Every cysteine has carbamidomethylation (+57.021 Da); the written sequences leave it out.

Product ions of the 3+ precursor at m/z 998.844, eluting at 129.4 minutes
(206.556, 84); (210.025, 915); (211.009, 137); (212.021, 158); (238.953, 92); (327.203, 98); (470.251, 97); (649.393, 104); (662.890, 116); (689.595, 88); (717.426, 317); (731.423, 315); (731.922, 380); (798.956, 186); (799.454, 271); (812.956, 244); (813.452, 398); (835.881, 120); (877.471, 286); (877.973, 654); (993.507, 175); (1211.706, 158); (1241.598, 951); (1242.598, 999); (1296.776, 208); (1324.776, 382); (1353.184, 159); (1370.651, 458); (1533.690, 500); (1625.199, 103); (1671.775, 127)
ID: YKGIPRPAITNLHYEPEWNYTLYR (weak)
Measured neutral mass: 2993.510 Da
Ions assigned: y9 = 1241.598; y10 = 1370.651; y11 = 1533.690; y12²⁺ = 835.881; b11 = 1211.706; b12 = 1324.776; b12²⁺ = 662.890; b13²⁺ = 731.423; b14²⁺ = 812.956; b15²⁺ = 877.471; a12 = 1296.776; b13²⁺ isotope = 731.922; b14²⁺ isotope = 813.452; y9 isotope = 1242.598

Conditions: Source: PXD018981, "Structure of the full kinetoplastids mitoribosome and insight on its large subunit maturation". Species listed for the study: Leishmania tarentolae and Trypanosoma cruzi cruzi. Cleaved with trypsin. The instrument was Q Exactive.